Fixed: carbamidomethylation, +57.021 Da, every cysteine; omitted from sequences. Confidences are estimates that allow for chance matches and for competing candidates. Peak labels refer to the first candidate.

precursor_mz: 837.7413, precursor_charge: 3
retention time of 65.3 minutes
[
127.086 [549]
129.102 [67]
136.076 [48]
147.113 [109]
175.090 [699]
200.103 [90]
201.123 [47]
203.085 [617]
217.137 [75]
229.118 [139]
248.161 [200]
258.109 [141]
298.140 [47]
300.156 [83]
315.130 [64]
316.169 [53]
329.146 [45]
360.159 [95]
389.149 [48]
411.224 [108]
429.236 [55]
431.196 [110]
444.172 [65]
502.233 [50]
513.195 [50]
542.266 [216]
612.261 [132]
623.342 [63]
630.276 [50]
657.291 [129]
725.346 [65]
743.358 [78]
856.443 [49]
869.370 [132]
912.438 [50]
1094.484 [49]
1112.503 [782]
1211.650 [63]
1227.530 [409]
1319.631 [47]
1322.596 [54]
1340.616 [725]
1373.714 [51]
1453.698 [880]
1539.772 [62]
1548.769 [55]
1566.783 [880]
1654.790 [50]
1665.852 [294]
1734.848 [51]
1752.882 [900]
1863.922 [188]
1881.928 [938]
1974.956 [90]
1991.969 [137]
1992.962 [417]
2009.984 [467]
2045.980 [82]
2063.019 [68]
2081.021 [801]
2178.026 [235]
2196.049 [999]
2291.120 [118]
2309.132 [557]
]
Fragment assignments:
y1 147.113
y2 248.161
y3 411.224
y4 542.266
y5 657.291
y5^2 329.146
y7 869.370
y9 1112.503
y10 1227.530
y11 1340.616
y12 1453.698
y13 1566.783
y14 1665.852
y15 1752.882
y16 1881.928
y17 2009.984
y18 2081.021
y19 2196.049
y20 2309.132
b2 203.085
b3 316.169
b4 431.196
b5 502.233
y1-H2O 129.102
y9-H2O 1094.484
y11-H2O 1322.596
y13-H2O 1548.769
y16-H2O 1863.922
y17-H2O 1991.969
y17-NH3 1992.962
y18-H2O 2063.019
y19-H2O 2178.026
y20-H2O 2291.120
a2 175.090
internal AQ 200.103
internal LD-CO 201.123
internal LD 229.118
internal QE 258.109
internal LDA 300.156
internal DAQ 315.130
internal MLD 360.159
internal ESVI 429.236
internal DAQE 444.172
Y immonium 136.076
Ranking:
- AMLDAQESVIILDSRPDDMYTK: 99%
Mods: none | Cleavages seen: 18 of 21 | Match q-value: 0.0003

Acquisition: Digestion protease: trypsin. MS instrument: Orbitrap Exploris 480.